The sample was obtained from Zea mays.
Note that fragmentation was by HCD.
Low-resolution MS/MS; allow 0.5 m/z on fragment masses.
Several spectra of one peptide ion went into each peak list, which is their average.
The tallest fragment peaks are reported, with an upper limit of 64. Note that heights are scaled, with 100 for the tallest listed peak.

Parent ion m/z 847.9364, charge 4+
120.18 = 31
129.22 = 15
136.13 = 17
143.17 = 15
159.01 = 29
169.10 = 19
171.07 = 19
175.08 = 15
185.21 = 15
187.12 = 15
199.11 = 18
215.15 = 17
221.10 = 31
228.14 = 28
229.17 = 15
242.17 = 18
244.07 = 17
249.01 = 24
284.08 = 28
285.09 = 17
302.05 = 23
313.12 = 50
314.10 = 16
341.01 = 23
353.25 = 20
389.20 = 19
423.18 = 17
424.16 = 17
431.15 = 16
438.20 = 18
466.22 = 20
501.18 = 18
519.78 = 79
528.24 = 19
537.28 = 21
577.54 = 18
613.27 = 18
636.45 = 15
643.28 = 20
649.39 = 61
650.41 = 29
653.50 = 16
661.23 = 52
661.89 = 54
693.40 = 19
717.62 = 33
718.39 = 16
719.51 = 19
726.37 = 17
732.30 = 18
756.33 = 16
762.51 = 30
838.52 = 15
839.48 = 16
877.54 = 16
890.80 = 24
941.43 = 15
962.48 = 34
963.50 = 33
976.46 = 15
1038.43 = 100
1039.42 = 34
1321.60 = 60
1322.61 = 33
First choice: LGGIPVGVIAVETQTMM(+15.99)QLIPADPGQLDSHER - about even, 55%; else LGGIPVGVIAVETQTM(+15.99)MQLIPADPGQLDSHER - about even, 40%
Assignments under the best match: 143.17 (a2) | 171.07 (b2) | 175.08 (y1) | 221.10 (y3^2) | 228.14 (b3) | 423.18 (y3-H2O) | 438.20 (b5) | 519.78 (y9^2) | 528.24 (y4) | 537.28 (b6) | 643.28 (y5) | 661.23 (y12^2) | 693.40 (b8) | 756.33 (y6) | 877.54 (b10) | 941.43 (y8) | 976.46 (b11) | 1038.43 (y9) | 1039.42 (y9 M+1) | 1321.60 (y12) | 1322.61 (y12 M+1)